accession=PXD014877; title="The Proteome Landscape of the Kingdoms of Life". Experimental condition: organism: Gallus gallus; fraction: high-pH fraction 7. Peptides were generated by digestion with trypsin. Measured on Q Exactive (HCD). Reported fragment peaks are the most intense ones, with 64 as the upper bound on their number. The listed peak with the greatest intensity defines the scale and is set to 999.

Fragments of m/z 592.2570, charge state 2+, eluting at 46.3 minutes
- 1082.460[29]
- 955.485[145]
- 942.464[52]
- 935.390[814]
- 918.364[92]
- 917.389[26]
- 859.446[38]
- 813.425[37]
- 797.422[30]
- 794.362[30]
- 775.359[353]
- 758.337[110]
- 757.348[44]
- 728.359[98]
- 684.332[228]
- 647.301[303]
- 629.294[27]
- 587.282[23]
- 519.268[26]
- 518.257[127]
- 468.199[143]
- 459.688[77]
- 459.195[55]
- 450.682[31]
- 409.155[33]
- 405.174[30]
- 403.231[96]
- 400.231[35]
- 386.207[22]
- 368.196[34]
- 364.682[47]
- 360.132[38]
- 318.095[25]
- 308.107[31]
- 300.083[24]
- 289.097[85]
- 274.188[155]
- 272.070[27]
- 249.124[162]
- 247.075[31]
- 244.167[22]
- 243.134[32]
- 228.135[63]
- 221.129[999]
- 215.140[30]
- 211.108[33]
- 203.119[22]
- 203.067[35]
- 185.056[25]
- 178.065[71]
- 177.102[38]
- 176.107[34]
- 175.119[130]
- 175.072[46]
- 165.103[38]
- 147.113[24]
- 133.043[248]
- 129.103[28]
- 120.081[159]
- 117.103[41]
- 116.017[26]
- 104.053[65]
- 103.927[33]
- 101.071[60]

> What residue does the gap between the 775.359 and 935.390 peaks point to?
A difference of 160.031 is observed; it matches cysteine (C) with carbamidomethylation, residue mass 160.031.

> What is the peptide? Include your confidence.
{"TFC(cam)QEDEVR": "high, 99%"}

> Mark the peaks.
175.12 [y1 +R], 274.19 [y2 +V], 403.23 [y3 +E], 518.26 [y4 +D], 647.30 [y5 +E], 775.36 [y6 +Q], 935.39 [y7 +C(cam)], 468.20 [y7++], 1082.46 [y8 +F], 249.12 [b2 +TF], 409.16 [b3 +C(cam)], 386.21 [y3-NH3], 629.29 [y5-H2O], 757.35 [y6-H2O], 758.34 [y6-NH3], 917.39 [y7-H2O], 918.36 [y7-NH3], 459.20 [y7-H2O++], 459.69 [y7-NH3++], 221.13 [a2], 289.10 [int C(cam)Q], 308.11 [int FC(cam)], 101.07 [imm(Q)], 120.08 [imm(F)], 133.04 [imm(C(cam))]
Probable second peptide in the scan: VQGTIPPGEER/2 at m/z 591.81, with 228.14 [b2], 587.28 [y5], 684.33 [y6], 797.42 [y7], 955.49 [y9]